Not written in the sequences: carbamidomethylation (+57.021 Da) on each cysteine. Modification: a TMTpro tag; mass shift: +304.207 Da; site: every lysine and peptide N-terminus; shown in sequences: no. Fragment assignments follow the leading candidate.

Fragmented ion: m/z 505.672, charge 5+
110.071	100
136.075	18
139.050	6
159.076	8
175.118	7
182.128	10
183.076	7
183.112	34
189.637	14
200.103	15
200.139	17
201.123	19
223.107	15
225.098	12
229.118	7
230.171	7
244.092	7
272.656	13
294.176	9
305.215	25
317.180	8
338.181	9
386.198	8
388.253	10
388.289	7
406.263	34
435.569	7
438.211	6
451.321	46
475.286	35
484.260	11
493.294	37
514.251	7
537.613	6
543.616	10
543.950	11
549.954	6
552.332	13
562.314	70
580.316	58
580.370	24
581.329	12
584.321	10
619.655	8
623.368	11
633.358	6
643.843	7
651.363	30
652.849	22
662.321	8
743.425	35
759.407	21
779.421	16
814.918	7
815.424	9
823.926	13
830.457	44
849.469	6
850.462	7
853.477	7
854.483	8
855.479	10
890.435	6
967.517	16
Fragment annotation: 110.071 [immonium H]; 562.314 [b3-H2O]; 451.321 [y1]; 830.457 [y4]; 493.294 [b2]; 475.286 [b2-H2O]; 743.425 [y3]; 406.263 [b1]; 183.112 [int(SL-H2O)]; 651.363 [b4]; 305.215 [intact tag]; 652.849 [y8(2+)]; 759.407 [y11(2+)]; 201.123 [int(SL)]; 136.075 [immonium Y]; 779.421 [b5]; 967.517 [y5]; 200.103 [int(AQ)]; 823.926 [y12(2+)]; 552.332 [a3]; 225.098 [int(HS)]; 623.368 [a4]; 484.260 [y5(2+)]; 584.321 [y7(2+)]; 338.181 [int(HSL)]; 815.424 [y12-H2O(2+) isotope]; 159.076 [int(SA)]; 814.918 [y12-H2O(2+)]; 435.569 [y8(3+)]; 244.092 [int(EGG)]; 643.843 [y8-H2O(2+)]; 229.118 [int(VE)]; 633.358 [b4-H2O]
Shortlist:
* TSSAQVEGGVHSLHSYEK, 99%
Molecular formula: C97[13C]14H176N26[15N]4O36
Theoretical neutral mass: 2523.3215 Da
Backbone bonds with an ion: 12 of 17
Species: Homo sapiens
Order not shown by the fragments: S3-A4, G8-V10, S12-L13, Y16-E17

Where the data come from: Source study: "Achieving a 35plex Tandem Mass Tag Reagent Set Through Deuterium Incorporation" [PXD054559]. Source species: Homo sapiens. Recorded for this sample: material: cells. Proteins were subjected to digestion with trypsin. Tandem mass spectra were obtained by HCD.